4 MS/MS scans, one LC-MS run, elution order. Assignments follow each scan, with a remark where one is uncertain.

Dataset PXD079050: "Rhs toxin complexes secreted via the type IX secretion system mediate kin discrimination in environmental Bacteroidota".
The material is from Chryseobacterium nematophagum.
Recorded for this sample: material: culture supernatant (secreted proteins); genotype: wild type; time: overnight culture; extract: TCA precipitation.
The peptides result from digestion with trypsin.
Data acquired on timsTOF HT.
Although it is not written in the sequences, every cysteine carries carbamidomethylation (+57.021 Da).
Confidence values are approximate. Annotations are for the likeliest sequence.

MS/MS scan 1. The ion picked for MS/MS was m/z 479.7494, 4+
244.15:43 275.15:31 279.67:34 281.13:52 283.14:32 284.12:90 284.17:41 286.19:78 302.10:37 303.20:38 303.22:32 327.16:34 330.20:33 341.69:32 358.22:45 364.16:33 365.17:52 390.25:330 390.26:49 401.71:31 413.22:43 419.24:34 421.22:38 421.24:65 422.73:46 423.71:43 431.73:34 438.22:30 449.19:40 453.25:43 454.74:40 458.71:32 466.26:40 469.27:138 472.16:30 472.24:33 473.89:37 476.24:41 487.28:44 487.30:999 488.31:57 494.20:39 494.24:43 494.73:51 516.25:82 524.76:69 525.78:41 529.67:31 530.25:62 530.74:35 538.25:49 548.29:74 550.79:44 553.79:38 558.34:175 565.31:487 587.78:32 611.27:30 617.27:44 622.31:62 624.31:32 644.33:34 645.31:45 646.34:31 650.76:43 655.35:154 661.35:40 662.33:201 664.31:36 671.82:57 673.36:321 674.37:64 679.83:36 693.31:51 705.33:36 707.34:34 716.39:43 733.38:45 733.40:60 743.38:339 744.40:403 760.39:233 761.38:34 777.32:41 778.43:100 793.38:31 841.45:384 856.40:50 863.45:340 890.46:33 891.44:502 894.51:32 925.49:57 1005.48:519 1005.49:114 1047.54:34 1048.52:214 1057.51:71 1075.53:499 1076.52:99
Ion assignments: nothing assigned
Interpretation: unassigned

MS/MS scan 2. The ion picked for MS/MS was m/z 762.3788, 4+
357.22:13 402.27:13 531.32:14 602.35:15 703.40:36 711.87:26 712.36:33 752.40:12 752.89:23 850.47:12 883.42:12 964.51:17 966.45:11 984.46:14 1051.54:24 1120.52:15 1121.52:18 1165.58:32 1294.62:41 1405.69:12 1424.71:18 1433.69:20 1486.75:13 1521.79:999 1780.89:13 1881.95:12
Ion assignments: 883.42: y8+; 984.46: y9+ +T; 966.45: y9-H2O+; 1780.89: b18-H2O+; 1881.95: b19-H2O+
Interpretation: VTVKPN[+0.9840]GKPVMENTSGASTYTDYTGVNSK (speculative, 25%) or VTVKPNGKPVMENTSGASTYTDYTGVNSK via the M+1 peak (speculative, 20%) or VTVKPNGKPVMEN[+0.9840]TSGASTYTDYTGVNSK (speculative, 5%)

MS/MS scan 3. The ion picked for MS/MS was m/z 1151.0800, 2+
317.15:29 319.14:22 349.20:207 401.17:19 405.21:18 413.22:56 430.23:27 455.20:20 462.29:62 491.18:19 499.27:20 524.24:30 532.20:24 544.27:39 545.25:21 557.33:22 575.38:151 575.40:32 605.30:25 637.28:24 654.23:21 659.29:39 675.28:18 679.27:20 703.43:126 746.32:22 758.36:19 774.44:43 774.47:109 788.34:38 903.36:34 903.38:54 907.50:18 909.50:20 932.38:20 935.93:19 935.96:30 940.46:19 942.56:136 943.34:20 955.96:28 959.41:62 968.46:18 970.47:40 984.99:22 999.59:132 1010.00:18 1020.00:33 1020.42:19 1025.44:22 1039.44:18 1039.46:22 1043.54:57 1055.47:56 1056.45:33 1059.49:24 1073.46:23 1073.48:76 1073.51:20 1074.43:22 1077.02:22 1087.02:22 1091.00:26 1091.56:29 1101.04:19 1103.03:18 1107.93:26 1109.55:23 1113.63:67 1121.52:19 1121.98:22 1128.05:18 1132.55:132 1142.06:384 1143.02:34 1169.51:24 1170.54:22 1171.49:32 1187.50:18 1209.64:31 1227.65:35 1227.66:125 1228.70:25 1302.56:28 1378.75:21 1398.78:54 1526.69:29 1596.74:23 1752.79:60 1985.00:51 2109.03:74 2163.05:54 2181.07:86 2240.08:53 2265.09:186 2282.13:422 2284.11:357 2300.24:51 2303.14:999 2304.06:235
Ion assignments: 349.20: y3+ +TTK; 462.29: y4+ +I; 575.38: y5+ +L; 703.43: y6+ +Q; 774.47: y7+ +A; 942.56: y9+ +PA; 999.59: y10+ +G; 1113.63: y11+ +N; 1227.66: y12+ +N; 935.96: y18++; 317.15: b3+ +TNT; 430.23: b4+ +I; 544.27: b5+ +N; 659.29: b6+ +D; 788.34: b7+ +E; 903.36: b8+ +N[+0.9840]; 1073.48: b10+ +GI; 1187.50: b11+ +N; 1526.69: b15+; 1209.64: y12-H2O+; 2181.07: y21-H2O+; 1055.47: b10-H2O+; 1056.45: b10-NH3+; 1169.51: b11-H2O+; 1142.06: prec-NH3++
Interpretation: TNTINDEN[+0.9840]GINNGPAAQLITTK via the M+1 peak (good, 90%)
Elemental formula: C95H158N28O38
Protein match: Thiol-activated cytolysin (D1632_04095, A0A3M7LHV7)
Location: 493-514

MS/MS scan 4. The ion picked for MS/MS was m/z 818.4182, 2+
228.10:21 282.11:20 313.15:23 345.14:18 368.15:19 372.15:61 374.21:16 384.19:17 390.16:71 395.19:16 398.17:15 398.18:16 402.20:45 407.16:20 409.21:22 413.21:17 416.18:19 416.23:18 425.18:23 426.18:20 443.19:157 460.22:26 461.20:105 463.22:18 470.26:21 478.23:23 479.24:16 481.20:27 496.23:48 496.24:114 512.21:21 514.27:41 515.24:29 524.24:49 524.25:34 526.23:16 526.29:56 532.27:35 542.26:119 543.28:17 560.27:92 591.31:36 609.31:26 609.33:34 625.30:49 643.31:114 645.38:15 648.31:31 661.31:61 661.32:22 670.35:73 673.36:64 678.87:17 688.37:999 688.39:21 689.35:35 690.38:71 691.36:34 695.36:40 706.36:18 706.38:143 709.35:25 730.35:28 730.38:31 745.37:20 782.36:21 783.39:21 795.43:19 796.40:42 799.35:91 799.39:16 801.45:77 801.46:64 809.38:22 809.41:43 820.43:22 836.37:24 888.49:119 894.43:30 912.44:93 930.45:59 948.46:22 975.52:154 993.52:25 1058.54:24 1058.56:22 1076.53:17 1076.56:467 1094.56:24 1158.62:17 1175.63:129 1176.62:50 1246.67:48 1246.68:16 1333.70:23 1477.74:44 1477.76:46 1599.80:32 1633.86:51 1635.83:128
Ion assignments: nothing assigned
Interpretation: no reliable match